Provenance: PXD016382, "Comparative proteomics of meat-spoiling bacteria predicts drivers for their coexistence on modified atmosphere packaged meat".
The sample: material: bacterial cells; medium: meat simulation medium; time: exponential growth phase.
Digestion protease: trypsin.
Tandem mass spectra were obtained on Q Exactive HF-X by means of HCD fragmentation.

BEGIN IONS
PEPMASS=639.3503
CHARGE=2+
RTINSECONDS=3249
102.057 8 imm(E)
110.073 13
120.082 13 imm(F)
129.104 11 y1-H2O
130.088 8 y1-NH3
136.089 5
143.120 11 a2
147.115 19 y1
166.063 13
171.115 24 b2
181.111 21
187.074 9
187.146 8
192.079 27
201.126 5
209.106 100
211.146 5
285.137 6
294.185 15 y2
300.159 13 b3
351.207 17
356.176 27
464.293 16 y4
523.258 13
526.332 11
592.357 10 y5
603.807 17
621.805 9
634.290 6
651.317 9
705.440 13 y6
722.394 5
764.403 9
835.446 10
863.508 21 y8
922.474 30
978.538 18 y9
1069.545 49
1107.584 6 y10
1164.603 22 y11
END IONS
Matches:
- LGEDGTLQGLFK, confident
Modifications: none; Elemental formula: C57H92N14O19; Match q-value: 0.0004; Measured neutral mass: 1276.686 Da